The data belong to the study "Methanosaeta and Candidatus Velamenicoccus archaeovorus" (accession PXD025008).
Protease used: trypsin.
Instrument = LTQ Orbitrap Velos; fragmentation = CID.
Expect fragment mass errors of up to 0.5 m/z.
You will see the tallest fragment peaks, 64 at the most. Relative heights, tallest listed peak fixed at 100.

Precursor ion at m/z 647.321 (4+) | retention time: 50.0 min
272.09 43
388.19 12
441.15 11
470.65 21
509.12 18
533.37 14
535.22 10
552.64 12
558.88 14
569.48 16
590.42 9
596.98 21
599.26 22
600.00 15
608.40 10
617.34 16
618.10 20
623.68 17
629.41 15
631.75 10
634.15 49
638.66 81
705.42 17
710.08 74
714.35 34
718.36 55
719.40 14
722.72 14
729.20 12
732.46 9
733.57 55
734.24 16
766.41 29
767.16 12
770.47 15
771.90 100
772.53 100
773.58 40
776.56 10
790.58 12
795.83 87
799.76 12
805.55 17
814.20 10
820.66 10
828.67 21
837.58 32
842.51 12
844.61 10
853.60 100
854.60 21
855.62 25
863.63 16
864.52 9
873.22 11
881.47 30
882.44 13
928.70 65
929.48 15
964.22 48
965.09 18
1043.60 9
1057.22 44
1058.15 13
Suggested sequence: RATTKPDDLAQTEDYYTDLELK (confidence 99%)
Modified residues: none | Formula: C112H176N28O42 | Residues the ladder does not order: R1-D7, D8-E13, D18-L19, E20-K22
Peak identities: 853.60 [b15 2+], 771.90 [b14 2+], 718.36 [y6], 733.57 [b19 3+], 714.35 [b13 2+], 881.47 [y7], 599.26 [b11 2+ or y5-H2O], 617.34 [y5], 770.47 [b7], 719.40 [y6 13C], 882.44 [y7 13C], 590.42 [b11-H2O 2+]